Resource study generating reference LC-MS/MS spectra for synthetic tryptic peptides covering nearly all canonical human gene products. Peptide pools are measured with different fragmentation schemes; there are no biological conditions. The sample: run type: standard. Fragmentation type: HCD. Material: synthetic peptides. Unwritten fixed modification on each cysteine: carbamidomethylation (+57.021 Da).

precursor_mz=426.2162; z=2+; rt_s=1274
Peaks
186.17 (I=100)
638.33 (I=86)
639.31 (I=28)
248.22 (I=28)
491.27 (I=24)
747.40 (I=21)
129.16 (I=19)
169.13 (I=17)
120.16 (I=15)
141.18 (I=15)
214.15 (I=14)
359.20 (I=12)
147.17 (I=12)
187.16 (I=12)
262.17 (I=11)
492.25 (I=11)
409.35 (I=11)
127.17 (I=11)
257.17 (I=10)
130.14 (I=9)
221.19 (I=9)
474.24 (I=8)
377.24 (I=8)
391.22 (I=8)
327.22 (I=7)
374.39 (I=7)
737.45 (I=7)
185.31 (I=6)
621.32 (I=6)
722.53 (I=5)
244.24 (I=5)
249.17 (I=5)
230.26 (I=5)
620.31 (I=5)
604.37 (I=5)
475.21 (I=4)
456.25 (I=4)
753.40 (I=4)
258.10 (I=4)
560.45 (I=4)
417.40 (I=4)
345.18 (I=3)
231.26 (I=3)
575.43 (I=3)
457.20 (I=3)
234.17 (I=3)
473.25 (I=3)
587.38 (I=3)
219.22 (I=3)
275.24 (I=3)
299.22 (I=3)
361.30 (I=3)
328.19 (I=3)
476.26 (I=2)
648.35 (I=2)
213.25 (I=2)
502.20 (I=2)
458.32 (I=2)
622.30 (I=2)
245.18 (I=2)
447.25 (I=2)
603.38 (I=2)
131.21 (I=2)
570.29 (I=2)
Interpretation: NVFNETK
Chance of being right: 60%
Next best: something else - 40%
Explained peaks:
m/z 359.20: y3-H2O
m/z 620.31: y5-H2O